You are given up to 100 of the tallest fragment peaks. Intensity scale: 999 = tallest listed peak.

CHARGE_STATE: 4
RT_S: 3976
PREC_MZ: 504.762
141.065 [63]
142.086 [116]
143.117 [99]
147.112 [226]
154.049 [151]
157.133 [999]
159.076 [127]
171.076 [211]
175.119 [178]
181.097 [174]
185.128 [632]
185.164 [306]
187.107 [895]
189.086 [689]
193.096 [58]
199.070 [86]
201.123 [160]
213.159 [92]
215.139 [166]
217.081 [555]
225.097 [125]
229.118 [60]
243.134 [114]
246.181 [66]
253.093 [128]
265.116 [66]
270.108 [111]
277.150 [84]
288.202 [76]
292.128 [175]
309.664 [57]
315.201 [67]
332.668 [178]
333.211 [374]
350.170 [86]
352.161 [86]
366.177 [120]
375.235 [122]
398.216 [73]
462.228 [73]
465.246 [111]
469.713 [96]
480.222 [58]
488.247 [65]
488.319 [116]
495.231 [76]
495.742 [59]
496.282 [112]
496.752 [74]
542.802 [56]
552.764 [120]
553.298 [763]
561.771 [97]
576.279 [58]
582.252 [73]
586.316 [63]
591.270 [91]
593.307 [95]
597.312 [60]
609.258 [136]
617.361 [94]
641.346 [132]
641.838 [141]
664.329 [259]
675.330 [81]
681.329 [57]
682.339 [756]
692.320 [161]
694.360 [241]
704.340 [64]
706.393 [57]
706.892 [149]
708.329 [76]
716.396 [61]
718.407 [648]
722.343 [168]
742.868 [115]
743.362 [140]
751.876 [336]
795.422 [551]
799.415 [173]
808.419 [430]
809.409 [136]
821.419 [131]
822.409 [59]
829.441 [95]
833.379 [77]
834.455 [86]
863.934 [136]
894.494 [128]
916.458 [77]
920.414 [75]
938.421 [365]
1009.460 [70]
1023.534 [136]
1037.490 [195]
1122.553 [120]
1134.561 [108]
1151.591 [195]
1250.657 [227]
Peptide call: LASELDHVQEVLEGYK[Carboxymethyl]K
Conf.: favoured, 70%
Competing matches: none
Measured neutral mass: 2015.019 Da
Matched peaks: int. AS-H2O (141.065) | y1 (147.112) | a2 (157.133) | int. AS (159.076) | b2 (185.128) | int. VL-CO (185.164) | int. SE-CO (189.086) | int. SE-H2O (199.070) | int. LD-CO (201.123) | int. VL (213.159) | int. EL-CO (215.139) | int. SE (217.081) | int. DH-CO (225.097) | int. LD (229.118) | int. EL (243.134) | int. DH (253.093) | y4(2+) (277.150) | y2-H2O (315.201) | y5-H2O(2+) (332.668) | y2 (333.211) | int. YK[Carboxymethyl] (350.170) | int. DHV (352.161) | int. LDH (366.177) | y6(2+) (398.216) | int. LDHV (465.246) | int. DHVQ (480.222) | b9-H2O(2+) (488.247) | y3 (496.282) | b10-H2O(2+) (552.764) | y4 (553.298) | b10(2+) (561.771) | y5-H2O (664.329) | y5 (682.339) | y11(2+) (694.360) | y12-H2O(2+) (742.868) | y12-NH3(2+) (743.362) | y12(2+) (751.876) | y6 (795.422) | y13-H2O(2+) (799.415) | y13(2+) (808.419) | y14-H2O(2+) (863.934) | y7 (894.494) | y15(2+) (916.458) | y8 (1023.534) | b10 (1122.553) | y9-NH3 (1134.561) | y9 (1151.591) | y10 (1250.657)

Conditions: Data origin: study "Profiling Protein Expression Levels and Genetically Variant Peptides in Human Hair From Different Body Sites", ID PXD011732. Sample: Homo sapiens. Digestion was done with trypsin. Setup: Q Exactive, HCD.